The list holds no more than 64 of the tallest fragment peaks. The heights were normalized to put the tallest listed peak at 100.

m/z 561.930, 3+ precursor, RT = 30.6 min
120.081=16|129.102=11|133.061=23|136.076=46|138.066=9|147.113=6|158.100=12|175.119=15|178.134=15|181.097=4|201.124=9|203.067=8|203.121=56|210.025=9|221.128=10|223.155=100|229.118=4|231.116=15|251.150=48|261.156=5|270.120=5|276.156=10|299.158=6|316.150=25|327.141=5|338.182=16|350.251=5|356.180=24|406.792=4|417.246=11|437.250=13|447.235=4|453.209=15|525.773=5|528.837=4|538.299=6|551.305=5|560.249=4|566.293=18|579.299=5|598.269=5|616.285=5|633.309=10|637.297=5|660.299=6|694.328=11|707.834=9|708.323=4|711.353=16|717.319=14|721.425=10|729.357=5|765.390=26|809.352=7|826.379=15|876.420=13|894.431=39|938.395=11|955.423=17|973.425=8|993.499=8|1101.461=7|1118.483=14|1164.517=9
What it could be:
1) HISDLYEDLRDGHN (prob. 0.99)
PTMs: none
Monoisotopic mass: 1682.7649 Da
Explained intensity: 56%
Cleavages seen: 11 of 13
Species: Homo sapiens
Stretches of unproven order: H1-I2, R10-D11
What each peak is:
a2: 223.16
b2: 251.15
imm(Y): 136.08
internal-ISD: 316.15
y6++: 356.18
y1: 133.06
b5: 566.29
y8: 955.42
b3: 338.18
y6: 711.35
b4: 453.21
y7: 826.38
y9: 1118.48
y12++: 717.32
y8-NH3: 938.40
y6-NH3: 694.33
internal-IS: 201.12
b12++: 707.83
internal-SD: 203.07
b8: 973.43
y7-NH3: 809.35
y9-NH3: 1101.46
a5: 538.30
b6: 729.36
y2: 270.12
y3: 327.14
y5: 598.27
y10++: 616.29
internal-DL: 229.12

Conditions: The biological material was derived from Homo sapiens. Sample details: material: protein complex of calmodulin and plectin actin-binding domain; treatment: cross-linking with DSS (disuccinimidyl suberate); method: LC-MS/MS, Q Exactive. The experiment used HCD for fragmentation.